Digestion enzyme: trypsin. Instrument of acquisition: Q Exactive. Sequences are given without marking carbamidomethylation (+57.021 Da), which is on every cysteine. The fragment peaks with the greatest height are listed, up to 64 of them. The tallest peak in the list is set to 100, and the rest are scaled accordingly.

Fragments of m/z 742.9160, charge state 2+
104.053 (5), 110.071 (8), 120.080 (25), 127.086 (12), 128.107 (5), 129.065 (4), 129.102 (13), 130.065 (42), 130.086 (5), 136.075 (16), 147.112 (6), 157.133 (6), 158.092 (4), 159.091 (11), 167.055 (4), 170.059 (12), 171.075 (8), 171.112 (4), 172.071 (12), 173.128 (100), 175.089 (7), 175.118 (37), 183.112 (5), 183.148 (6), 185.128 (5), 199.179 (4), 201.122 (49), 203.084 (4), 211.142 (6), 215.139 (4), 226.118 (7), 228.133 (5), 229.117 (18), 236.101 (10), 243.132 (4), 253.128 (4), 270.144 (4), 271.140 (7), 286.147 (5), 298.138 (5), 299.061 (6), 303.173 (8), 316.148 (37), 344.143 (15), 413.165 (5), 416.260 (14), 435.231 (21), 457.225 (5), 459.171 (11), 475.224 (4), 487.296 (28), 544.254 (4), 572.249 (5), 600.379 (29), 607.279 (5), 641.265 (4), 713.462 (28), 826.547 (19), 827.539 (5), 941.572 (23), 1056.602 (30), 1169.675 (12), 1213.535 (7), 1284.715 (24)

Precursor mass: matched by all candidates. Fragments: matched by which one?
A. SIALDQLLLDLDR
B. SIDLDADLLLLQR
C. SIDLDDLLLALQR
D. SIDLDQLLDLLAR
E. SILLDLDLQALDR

C, which is SIDLDDLLLALQR. Matched b and y ion counts: 3 for A, 10 for B, 14 for C, 8 for D and 3 for E.

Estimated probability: 0.99
Assignments: 175.118 (y1); 303.173 (y2); 416.260 (y3); 487.296 (y4); 600.379 (y5); 713.462 (y6); 826.547 (y7); 941.572 (y8); 1056.602 (y9); 1169.675 (y10); 1284.715 (y11); 201.122 (b2); 316.148 (b3); 544.254 (b5); 158.092 (y1-NH3); 286.147 (y2-NH3); 183.112 (b2-H2O); 298.138 (b3-H2O); 173.128 (a2); 157.133 (LA-CO internal); 185.128 (LA internal); 229.117 (ID internal); 344.143 (DLD internal); 457.225 (IDLD internal); 459.171 (DLDD internal)